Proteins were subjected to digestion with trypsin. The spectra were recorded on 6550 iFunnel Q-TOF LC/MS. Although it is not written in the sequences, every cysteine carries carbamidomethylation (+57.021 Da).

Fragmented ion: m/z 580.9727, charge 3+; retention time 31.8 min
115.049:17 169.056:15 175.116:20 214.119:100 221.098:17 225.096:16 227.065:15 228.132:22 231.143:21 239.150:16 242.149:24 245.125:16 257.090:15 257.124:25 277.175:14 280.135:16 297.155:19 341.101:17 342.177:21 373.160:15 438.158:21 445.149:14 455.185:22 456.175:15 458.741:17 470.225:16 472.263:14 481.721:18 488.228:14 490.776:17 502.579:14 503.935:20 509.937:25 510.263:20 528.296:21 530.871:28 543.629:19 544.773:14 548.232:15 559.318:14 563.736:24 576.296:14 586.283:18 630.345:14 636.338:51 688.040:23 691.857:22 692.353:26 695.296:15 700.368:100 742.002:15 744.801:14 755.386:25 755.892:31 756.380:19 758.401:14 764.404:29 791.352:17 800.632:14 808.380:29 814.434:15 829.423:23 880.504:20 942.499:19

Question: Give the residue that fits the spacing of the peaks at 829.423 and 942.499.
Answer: The spacing of 113.076 matches leucine or isoleucine (L/I), whose residue mass is 113.084.

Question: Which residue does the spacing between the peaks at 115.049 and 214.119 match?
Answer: With a residue mass of 99.068, valine (V) matches the gap of 99.070.

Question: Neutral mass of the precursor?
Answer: The neutral mass is 1739.896 Da, from (m/z − 1.00728) × 3.

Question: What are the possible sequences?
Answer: GGVQQDTILAEGLHFR [0.99]

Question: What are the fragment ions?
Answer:
m/z 115.049: b2
m/z 175.116: y1
m/z 214.119: b3
m/z 342.177: b4
m/z 509.937: y13+++
m/z 528.296: y9++
m/z 636.338: y11++
m/z 691.857: y12-NH3++
m/z 692.353: y12-NH3++ iso1
m/z 700.368: y12++
m/z 755.386: y13-H2O++
m/z 755.892: y13-NH3++
m/z 758.401: y6
m/z 764.404: y13++
m/z 829.423: y7
m/z 942.499: y8